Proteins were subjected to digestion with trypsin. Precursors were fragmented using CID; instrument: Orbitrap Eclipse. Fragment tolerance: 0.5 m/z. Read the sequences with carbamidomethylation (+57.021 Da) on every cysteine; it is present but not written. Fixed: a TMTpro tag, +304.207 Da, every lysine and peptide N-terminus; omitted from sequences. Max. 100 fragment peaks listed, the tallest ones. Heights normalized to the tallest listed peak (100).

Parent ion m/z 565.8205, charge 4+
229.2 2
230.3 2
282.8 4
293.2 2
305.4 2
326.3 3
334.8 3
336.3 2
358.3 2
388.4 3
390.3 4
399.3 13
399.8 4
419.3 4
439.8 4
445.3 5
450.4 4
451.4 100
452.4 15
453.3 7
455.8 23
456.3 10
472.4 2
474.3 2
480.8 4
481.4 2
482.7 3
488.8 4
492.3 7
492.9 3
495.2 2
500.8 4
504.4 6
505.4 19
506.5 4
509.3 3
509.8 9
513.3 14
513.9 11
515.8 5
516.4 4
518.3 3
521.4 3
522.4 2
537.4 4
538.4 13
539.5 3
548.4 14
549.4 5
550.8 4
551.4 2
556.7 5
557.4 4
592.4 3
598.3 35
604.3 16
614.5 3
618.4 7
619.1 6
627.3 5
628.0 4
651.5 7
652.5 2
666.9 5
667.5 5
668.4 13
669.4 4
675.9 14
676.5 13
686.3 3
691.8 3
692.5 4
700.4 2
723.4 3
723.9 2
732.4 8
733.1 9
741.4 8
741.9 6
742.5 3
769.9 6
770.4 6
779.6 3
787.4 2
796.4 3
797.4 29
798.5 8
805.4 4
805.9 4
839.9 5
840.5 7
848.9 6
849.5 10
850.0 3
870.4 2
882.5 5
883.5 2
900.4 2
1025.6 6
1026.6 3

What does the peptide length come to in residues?
Its length is 15 residues.

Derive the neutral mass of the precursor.
The neutral mass is 2259.253 Da, from (m/z − 1.00728) × 4.

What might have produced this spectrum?
TVYELDVEEVGASLK
Assignment confidence: high

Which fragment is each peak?
ion	m/z
y1	451.4
y3	651.5
y5	779.6
y10^2	675.9
b2	505.4
b3	668.4
b4	797.4
b4^2	399.3
b5^2	455.8
b6	1025.6
b6^2	513.3
b10^2	741.4
y11^2 or b10-H2O^2	732.4
y1 iso1	452.4
b2 iso1	506.5
y3 iso1	652.5
b3 iso1	669.4
b4 iso1	798.5
b6 iso1	1026.6

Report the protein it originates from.
Single-stranded DNA-binding protein (KY5_4036c, A0A291QC54), residues 97 to 111.